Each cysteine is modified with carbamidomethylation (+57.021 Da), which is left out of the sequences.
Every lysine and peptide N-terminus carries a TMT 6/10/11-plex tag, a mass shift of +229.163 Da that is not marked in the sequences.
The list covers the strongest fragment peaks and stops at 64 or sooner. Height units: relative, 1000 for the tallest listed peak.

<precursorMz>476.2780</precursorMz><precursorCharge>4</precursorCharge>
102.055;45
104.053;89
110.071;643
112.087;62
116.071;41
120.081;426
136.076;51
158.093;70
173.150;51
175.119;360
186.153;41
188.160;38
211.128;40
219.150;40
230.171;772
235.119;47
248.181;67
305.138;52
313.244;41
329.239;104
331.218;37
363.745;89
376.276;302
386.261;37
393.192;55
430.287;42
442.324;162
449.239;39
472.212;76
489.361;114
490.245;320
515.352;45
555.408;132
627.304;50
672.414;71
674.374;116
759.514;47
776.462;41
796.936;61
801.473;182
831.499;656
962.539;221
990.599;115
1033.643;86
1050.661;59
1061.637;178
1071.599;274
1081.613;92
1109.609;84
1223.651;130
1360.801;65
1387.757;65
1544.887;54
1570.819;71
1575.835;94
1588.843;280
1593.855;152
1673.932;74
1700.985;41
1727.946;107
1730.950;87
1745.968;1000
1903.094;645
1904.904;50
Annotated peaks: y1 (175.119), y6 (1071.599), b3 (831.499), b4 (962.539), b5 (1109.609), b6 (1223.651), y1-NH3 (158.093), y2-NH3 (515.352), y4-NH3 (776.462), a1 (331.218), a5 (1081.613), immonium E (102.055), immonium M (104.053), immonium R-NH3 (112.087), immonium F (120.081), cleaved tag (230.171)
Possible peptides:
- EKDMFNFKR | 0.99
Modified residues: only the fixed ones
Calculated mass: 1901.0802 Da
Error: +1.4 ppm
Matched intensity: 35%
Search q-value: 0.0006
Protein match: E3 ubiquitin-protein ligase BRE1A (RNF20, Q5VTR2)

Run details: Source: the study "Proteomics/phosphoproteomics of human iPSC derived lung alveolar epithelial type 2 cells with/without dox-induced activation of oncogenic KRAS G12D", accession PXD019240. The sample was sourced from Homo sapiens. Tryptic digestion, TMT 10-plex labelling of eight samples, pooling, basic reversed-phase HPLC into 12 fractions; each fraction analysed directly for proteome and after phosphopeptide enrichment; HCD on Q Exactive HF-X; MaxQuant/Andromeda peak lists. The sample: strain: iPSC line with NKX2-1 GFP and SFTPC tdTomato reporters; material: iPSC-derived alveolar epithelial type 2 cells; genotype: doxycycline-inducible KRAS G12D in AAVS1; extract: whole proteome; tmt mix: doxycycline vs vehicle. Protease for the digest: trypsin. Data were collected on Q Exactive HF-X. The peak lists were processed by MaxQuant, which moves fragments of known charge to their 1+ m/z.